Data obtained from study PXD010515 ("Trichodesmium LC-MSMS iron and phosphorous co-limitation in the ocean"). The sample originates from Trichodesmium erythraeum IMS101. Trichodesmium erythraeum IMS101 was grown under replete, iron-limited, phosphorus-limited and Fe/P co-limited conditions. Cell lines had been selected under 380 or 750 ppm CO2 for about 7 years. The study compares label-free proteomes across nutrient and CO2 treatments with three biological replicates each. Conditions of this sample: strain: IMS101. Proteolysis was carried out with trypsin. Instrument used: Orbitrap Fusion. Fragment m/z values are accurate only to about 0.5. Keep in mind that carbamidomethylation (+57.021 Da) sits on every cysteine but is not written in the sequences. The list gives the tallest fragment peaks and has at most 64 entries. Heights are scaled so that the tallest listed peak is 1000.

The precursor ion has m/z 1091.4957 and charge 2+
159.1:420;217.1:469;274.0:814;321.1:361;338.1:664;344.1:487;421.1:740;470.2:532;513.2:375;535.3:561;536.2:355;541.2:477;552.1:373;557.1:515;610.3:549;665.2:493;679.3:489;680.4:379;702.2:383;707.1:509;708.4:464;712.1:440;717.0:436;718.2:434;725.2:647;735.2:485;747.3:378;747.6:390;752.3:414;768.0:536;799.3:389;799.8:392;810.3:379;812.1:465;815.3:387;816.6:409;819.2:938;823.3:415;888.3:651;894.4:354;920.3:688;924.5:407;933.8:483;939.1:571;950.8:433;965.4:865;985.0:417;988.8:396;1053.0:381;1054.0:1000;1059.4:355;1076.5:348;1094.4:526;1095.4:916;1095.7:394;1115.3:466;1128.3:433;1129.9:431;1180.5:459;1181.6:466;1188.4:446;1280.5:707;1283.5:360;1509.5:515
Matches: {"SEGVWNNDWEASQELVYR": "near certain, 99%"}
Mods: none | Elemental formula: C96H136N26O33 | Share of listed intensity explained: 18% | Cleavages seen: 9 of 17 | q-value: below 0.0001 | Source protein: HAD superfamily (Subfamily IA) hydrolase, TIGR01548 (Tery_3452, Q10YY0) | Organism: Trichodesmium erythraeum | Order taken from the database: S1-E2, V4-N6, N7-D8, S12-Q13, E14-V16, Y17-R18
Matched peaks:
m/z 338.1: y2
m/z 679.3: y5
m/z 894.4: y7
m/z 965.4: y8
m/z 1094.4: y9
m/z 1280.5: y10
m/z 1509.5: y12
m/z 217.1: b2
m/z 274.0: b3
m/z 159.1: imm. W